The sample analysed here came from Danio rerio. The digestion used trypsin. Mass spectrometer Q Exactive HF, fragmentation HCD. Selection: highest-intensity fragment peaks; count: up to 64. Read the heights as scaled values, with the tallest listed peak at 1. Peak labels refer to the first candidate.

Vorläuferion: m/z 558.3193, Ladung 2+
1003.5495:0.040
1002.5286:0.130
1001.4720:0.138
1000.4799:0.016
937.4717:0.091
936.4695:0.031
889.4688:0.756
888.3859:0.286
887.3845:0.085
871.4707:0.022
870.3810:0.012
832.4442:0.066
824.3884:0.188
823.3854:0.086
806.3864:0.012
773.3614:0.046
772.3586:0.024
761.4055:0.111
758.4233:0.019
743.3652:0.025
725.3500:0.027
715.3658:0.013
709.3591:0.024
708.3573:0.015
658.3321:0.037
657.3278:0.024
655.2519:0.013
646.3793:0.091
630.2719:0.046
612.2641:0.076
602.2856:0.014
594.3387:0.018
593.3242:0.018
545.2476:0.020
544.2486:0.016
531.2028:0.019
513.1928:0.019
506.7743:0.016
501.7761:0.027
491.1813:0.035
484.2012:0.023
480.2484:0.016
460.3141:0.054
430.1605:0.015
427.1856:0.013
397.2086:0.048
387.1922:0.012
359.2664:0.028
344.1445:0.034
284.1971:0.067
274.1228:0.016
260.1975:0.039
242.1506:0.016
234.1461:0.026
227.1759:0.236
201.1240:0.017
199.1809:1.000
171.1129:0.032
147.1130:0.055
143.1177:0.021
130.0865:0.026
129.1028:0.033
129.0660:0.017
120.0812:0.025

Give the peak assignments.
int(GA) at 129.0660, y1-H2O at 129.1028, y1-NH3 at 130.0865, int(LG-CO) at 143.1177, y1 at 147.1130, int(LG) at 171.1129, a2 at 199.1809, int(TV) at 201.1240, b2 at 227.1759, int(LGA) at 242.1506, y2 at 260.1975, b3 at 284.1971, y3 at 359.2664, y4 at 460.3141, y10^2 at 501.7761, y6 at 646.3793, y7 at 761.4055, y8 at 832.4442, y9 at 889.4688

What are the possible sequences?
LLGADGETVIK
Posterior probability: 0.99
Likely also present: ILDDLM(+15.99)YSK, charge 2, m/z 557.28; its peaks: y2 at 234.1461, y3 at 397.2086, y4 at 544.2486, y5 at 657.3278, y6 at 772.3586, y7 at 887.3845